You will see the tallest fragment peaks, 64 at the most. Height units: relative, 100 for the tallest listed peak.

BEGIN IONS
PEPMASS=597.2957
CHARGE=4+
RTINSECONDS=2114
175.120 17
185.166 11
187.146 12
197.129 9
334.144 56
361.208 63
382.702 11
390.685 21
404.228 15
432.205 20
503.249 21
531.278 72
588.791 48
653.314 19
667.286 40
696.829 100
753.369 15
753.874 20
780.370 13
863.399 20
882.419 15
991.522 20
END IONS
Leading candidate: (ac)-SHREDLTISEDGQFTAERPR
Conf.: 90%
Not ruled out: -
Elemental formula: C99H156N32O37
Calculated monoisotopic mass: 2385.1309 Da
Intensity explained: 72%
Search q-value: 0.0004
Protein's organism: Dictyostelium discoideum
Measured neutral mass: 2385.154 Da
What each peak is:
696.829: y12++
531.278: y9++
334.144: b5++
588.791: y10++
667.286: b5
390.685: b6++
753.874: y13++ isotope
863.399: b7-H2O
432.205: b7-H2O++
653.314: y11++
175.120: y1
753.369: y13++
780.370: b6

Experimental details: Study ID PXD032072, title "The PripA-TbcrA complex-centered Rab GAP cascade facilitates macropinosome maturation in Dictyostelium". The sample comes from Dictyostelium discoideum. The digesting enzyme was trypsin. The instrument was Q Exactive, and the fragmentation method was HCD.